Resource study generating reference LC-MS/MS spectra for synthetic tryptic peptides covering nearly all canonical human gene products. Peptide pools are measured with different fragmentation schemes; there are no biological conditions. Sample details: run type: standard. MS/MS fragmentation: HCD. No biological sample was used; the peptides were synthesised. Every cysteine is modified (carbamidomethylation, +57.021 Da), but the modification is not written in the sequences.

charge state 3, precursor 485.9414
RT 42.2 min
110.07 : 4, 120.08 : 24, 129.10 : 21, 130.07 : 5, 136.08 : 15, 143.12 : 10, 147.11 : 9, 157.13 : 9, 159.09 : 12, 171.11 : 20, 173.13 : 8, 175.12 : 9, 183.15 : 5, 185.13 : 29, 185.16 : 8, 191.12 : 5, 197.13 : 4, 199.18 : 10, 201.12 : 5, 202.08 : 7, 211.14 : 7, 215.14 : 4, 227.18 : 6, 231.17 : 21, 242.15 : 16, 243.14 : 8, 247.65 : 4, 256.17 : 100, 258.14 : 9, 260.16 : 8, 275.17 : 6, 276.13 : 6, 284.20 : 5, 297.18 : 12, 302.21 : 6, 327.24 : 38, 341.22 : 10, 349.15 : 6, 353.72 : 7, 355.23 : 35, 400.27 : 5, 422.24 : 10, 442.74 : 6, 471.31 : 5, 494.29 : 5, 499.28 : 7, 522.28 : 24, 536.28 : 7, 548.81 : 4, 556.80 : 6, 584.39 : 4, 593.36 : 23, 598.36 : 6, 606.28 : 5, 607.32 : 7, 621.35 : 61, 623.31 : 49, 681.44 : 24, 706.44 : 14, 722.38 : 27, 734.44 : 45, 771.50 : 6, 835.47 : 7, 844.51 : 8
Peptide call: FRAFVLVSNFQK
Estimated probability: 0.99
Modifications: none; Chemical formula: C70H106N18O16; Calculated mass: 1454.8034 Da; Error: -0.7 ppm; Bond coverage: 8 of 11; Neutral mass: 1454.802 Da
Marked peaks: 147.11 (y1), 275.17 (y2), 422.24 (y3), 536.28 (y4), 623.31 (y5), 722.38 (y6), 835.47 (y7), 522.28 (b4), 621.35 (b5), 734.44 (b6), 129.10 (y1-H2O), 258.14 (y2-NH3), 606.28 (y5-NH3), 494.29 (a4), 593.36 (a5), 706.44 (a6), 349.15 (int SNF), 120.08 (imm F)